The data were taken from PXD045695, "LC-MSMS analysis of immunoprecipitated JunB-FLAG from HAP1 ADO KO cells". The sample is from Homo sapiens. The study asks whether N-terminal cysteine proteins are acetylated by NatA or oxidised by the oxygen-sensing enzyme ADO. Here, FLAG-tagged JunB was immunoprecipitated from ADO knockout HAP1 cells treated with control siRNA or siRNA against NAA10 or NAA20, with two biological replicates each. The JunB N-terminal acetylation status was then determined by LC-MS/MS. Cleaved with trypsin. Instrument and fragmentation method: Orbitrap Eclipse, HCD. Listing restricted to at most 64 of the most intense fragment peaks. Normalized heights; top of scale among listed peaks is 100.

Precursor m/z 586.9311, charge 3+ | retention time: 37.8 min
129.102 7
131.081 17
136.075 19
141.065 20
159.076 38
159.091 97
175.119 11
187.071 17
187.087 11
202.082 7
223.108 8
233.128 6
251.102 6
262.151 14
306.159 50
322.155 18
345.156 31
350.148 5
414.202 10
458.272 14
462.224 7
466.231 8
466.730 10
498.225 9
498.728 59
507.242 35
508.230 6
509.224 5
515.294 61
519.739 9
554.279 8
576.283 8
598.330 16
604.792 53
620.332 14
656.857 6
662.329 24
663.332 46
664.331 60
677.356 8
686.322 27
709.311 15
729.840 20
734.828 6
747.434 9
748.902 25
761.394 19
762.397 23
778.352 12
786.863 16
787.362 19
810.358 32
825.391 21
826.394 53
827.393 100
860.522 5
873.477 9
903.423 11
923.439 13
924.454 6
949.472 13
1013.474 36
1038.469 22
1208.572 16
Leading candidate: GENSYGLDITC[+57.0215]KDMR
P(correct): 99%
Molecular formula: C71H115N21O27S2
Share of listed intensity explained: 29%
Organism: Homo sapiens
Residues whose order the peaks leave open: G1-E2, C11-D13
Marked peaks: Y immonium at 136.075; a2 at 159.076; y1 at 175.119; b2 at 187.071; y2 at 306.159; y7(2+) at 462.224; y8(2+) at 519.739; y9(2+) at 576.283; y10(2+) at 604.792; y11(2+) at 686.322; y5 at 709.311; y12(2+) at 729.840; y13-NH3(2+) at 778.352; y13(2+) at 786.863; y13(2+) isotope at 787.362; y6 at 810.358; y7 at 923.439; y8 at 1038.469; y10 at 1208.572